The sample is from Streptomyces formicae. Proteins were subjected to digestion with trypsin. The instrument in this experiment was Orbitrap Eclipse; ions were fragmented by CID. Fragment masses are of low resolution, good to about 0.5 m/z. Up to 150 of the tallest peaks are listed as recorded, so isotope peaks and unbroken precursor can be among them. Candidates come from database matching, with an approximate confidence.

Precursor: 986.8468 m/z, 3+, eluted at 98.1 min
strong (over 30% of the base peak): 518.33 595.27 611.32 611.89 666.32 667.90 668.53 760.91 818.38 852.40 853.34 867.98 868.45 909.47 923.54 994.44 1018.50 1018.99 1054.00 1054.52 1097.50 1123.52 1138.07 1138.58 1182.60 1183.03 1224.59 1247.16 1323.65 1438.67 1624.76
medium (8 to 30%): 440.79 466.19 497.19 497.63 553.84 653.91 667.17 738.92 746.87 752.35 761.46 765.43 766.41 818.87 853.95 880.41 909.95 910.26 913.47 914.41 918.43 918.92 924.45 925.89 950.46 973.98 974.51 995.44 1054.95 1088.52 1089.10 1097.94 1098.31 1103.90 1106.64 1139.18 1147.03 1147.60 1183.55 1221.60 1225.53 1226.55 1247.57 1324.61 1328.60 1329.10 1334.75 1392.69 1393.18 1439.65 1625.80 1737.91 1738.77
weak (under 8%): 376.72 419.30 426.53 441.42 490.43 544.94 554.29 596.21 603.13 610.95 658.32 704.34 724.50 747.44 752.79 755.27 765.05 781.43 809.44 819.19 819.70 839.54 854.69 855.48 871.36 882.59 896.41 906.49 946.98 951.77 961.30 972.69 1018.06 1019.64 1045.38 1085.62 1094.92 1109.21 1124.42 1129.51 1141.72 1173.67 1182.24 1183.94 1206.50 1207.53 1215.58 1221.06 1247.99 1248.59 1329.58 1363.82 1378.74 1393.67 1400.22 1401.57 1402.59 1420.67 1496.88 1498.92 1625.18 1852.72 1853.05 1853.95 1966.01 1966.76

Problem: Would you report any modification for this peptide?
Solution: Yes, the peptide has a TMTpro tag on the N-terminus.

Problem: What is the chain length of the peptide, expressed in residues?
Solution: The peptide is 24 residues long.

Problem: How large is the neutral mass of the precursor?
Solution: Mass (neutral) 2957.519 Da, computed as (m/z − 1.00728) × 3.

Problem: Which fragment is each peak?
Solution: 376.72 is b5²⁺; 419.30 is b2; 440.79 is b6²⁺; 466.19 is y3; 497.63 is b7²⁺ or y9²⁺; 518.33 is b3; 553.84 is b8²⁺; 595.27 is y4; 596.21 is y4 M+1; 611.32 is b9²⁺; 666.32 is y5; 667.17 is y5 M+1; 667.90 is b10²⁺; 747.44 is y6-H2O; 752.35 is b5; 760.91 is b11²⁺; 765.43 is y6; 766.41 is y6 M+1; 818.38 is b12²⁺; 852.40 is y7; 853.34 is y7 M+1; 867.98 is b13²⁺; 880.41 is b6; 906.49 is y8-NH3; 909.47 is b14-H2O²⁺; 918.92 is b14²⁺ or y16-NH3²⁺; 923.54 is y8; 924.45 is y8 M+1; 973.98 is b15-H2O²⁺; 994.44 is y9; 995.44 is y9 M+1; 1018.50 is b16²⁺; 1054.00 is b17²⁺; 1097.50 is b18²⁺; 1103.90 is y19²⁺; 1106.64 is b8; 1123.52 is y10; 1124.42 is y10 M+1; 1138.07 is b19-H2O²⁺; 1147.03 is b19²⁺; 1173.67 is b20-H2O²⁺; 1182.60 is b20²⁺; 1206.50 is y11-H2O; 1221.06 is y21²⁺; 1224.59 is y11; 1225.53 is y11 M+1; 1247.16 is b21²⁺; 1323.65 is y12; 1324.61 is y12 M+1; 1329.10 is b22²⁺; 1334.75 is b10; 1392.69 is b23²⁺; 1420.67 is y13-H2O; 1438.67 is y13; 1439.65 is y13 M+1; 1624.76 is y14; 1737.91 is y15; 1738.77 is y15 M+1; 1966.01 is y17

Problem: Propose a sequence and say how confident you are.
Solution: [TMTpro]-GGVPHQLLDIWDVTEAASVAEYQR
Confidence: confident, 99%

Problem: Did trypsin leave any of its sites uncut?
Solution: No site was missed.